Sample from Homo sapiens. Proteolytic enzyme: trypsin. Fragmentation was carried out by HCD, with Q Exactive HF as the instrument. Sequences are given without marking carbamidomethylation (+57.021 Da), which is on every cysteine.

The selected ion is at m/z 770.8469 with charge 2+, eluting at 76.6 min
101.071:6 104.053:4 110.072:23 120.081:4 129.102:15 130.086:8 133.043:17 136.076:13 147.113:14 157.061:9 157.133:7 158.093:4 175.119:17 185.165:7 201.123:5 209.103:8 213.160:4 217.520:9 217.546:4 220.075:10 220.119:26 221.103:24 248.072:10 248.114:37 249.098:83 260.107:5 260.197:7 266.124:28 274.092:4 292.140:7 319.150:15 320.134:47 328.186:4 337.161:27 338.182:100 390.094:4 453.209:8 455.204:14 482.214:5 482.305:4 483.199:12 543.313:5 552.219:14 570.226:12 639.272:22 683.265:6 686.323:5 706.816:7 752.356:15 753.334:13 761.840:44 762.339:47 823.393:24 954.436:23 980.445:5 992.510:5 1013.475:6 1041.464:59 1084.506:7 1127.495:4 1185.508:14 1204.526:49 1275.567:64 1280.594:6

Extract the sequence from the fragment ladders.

Precursor at m/z 770.8469 and 2+, hence neutral mass 1539.679 Da.

y ladder as read from the C-terminus, with water plus a proton (19.018) as the base:
y1 175.119: +156.101 = R
y2 338.182: +163.063 = Y
y3 453.209: +115.027 = D
y(n) 639.272: +186.063 = a gap that could be W, or A + D, or E + G
y(n) 752.356: +113.084 = L/I
y(n) 823.393: +71.037 = A
y(n) 954.436: +131.043 = M
y(n) 1041.464: +87.028 = S
y(n) 1204.526: +163.062 = Y
y(n) 1275.567: +71.041 = A
From the last y ion up to MH+: 265.12 = a gap that could be H + Q

Here is the b series, read from the N-terminus and starting from a proton (1.007):
b2 266.124: +265.117 = a gap that could be H + Q
b3 337.161: +71.037 = A

So far the sequence reads [265.117]AYSMAL[186.063]DYR, with masses in place of the unread parts. I and L are not distinguished.

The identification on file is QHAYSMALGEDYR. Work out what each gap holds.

Gap 265.117 -> QH (265.117)
Gap 186.063 -> GE (186.064)
Whole peptide: calculated 1539.678 Da, measured 1539.679.

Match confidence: 99%
Fragment annotation: 101.071 = a1 | 104.053 = immonium M | 110.072 = immonium H | 136.076 = immonium Y | 158.093 = y1-NH3 | 175.119 = y1 | 209.103 = int. HA | 248.114 = b2-H2O | 249.098 = b2-NH3 | 266.124 = b2 | 319.150 = b3-H2O | 320.134 = b3-NH3 | 337.161 = b3 | 338.182 = y2 | 453.209 = y3 | 482.214 = b4-H2O | 483.199 = b4-NH3 | 570.226 = b5-NH3 | 639.272 = y5 | 706.816 = y12^2 | 752.356 = y6 | 761.840 = precursor-H2O^2 | 762.339 = precursor-NH3^2 | 823.393 = y7 | 954.436 = y8 | 1041.464 = y9 | 1185.508 = b11-H2O | 1204.526 = y10 | 1275.567 = y11